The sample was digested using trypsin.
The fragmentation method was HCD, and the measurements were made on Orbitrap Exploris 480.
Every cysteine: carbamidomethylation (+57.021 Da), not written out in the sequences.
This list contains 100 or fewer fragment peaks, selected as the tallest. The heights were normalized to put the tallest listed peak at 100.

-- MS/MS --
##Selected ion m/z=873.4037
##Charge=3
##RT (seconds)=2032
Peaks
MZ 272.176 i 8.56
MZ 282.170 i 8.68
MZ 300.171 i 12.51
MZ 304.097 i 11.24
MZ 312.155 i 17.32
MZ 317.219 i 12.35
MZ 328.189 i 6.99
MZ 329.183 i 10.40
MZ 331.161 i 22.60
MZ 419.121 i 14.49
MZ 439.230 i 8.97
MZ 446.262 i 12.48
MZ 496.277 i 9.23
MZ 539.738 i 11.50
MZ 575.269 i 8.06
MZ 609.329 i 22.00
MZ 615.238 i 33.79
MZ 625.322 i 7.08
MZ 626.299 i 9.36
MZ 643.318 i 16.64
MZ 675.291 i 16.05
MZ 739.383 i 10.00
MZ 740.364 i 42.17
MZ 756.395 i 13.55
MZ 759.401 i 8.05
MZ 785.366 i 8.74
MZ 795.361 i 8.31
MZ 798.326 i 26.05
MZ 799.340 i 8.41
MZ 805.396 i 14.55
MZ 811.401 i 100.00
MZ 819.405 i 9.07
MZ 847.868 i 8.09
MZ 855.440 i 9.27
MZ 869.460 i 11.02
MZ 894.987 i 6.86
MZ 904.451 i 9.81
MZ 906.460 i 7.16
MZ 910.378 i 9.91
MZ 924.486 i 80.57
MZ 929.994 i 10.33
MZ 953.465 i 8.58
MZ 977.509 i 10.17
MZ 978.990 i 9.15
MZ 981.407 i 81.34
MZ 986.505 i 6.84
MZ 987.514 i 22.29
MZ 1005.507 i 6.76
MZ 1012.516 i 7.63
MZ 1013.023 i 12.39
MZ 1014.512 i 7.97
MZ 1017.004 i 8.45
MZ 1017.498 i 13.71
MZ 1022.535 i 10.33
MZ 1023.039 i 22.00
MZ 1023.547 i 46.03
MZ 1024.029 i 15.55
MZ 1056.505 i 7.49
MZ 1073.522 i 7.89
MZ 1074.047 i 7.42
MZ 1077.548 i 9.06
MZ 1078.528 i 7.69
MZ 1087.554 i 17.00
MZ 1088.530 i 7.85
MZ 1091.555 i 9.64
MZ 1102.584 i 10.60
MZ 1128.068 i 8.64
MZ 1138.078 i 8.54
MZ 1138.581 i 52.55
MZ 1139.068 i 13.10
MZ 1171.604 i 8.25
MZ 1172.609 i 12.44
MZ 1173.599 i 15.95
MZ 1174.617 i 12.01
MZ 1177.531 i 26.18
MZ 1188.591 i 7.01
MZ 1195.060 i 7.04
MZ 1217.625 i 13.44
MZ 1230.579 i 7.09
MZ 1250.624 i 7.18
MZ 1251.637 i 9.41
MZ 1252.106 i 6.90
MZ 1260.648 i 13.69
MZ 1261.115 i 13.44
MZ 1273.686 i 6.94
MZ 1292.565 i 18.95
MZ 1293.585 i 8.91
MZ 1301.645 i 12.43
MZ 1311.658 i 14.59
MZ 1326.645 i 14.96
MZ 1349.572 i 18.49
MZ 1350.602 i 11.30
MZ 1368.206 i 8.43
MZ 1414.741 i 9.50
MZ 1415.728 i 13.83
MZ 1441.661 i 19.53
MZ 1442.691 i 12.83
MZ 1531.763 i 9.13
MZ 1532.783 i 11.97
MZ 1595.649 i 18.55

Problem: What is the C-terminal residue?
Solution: It is lysine (K).

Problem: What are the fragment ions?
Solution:
| m/z | ion |
|---|---|
| 317.219 | y3 |
| 446.262 | y4 |
| 609.329 | y5 |
| 740.364 | y6 |
| 811.401 | y7 |
| 924.486 | y8 |
| 1023.547 | y9 |
| 1138.581 | y10 |
| 1326.645 | y12 |
| 1441.661 | y13 |
| 819.405 | y15++ |
| 1195.060 | y21++ |
| 1230.579 | y22++ |
| 795.361 | b7 |
| 981.407 | b9 |
| 539.738 | b10++ |
| 1177.531 | b11 |
| 1292.565 | b12 |
| 1349.572 | b13 |
| 675.291 | b13++ |
| 1595.649 | b15 |
| 798.326 | b15++ |
| 847.868 | b16++ |
| 906.460 | y8-H2O |
| 626.299 | y11-H2O++ |
| 304.097 | internal DGM |
| 312.155 | internal PVD |
| 328.189 | internal DVL |
| 419.121 | internal DGMD |

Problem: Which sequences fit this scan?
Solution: ASAYDMRGEPVDGMDVLAMYEAVK
Match probability: 99%

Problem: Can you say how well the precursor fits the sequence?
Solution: The theoretical value, m/z 873.4027, yields a relative error of +1.2 ppm.

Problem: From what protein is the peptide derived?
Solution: Pyruvate dehydrogenase E1 component subunit alpha (pdhA, A0AAE6FZ56), residues 213 to 236.

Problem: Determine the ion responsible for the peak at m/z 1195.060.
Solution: The signal at m/z 1195.060 is annotated y21++: the last 21 residues (YDMRGEPVDGMDVLAMYEAVK), charge 2+.

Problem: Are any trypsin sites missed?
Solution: Uncut after R7; total 1.